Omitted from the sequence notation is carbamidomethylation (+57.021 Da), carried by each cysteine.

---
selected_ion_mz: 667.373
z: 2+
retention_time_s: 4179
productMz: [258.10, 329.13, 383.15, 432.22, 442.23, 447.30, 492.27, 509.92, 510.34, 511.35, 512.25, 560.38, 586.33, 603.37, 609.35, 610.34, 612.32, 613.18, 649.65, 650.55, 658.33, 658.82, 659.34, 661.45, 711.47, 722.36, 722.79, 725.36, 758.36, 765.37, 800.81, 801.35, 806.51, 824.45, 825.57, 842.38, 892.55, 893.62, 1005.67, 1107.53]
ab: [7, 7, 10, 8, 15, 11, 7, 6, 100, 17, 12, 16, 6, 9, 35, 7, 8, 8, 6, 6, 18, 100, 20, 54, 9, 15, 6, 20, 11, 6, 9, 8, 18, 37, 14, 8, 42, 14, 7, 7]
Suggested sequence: AGEAIGLLVPHEK [0.99]
Modifications: none
Calculated mass: 1332.7402 Da
Explained intensity: 68%
Protein: O-methyltransferase C-terminal domain-containing protein (AB1Y20_009594, A0AB34K5E3)
Location: 123-135
Observed mass: 1332.731 Da
Order not shown by the fragments: A1-G2, E3-A4, G6-L7, P10-K13
Fragment matches: y4 510.34; y5 609.35; y6 722.36; y8 892.55; y9 1005.67; y11(2+) 603.37; b4 329.13; b5 442.23; b7 612.32; b8 725.36; b9 824.45; y4-H2O 492.27; b9-H2O 806.51; precursor-H2O(2+) 658.82; precursor-NH3(2+) 659.34; y4+i 511.35; y5+i 610.34; b9+i 825.57; y8+i 893.62

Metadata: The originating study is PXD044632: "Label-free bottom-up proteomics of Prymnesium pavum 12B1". Taxon: Prymnesium parvum. Sample details: strain: 12B1; material: lyophilized cell pellet; extract: tryptic peptides (urea/SDS lysate). Digestion of the proteins employed trypsin. The measurements used Orbitrap Fusion as the mass spectrometer and CID for fragmentation. Fragments were measured at unit resolution, so match them within 0.5 m/z.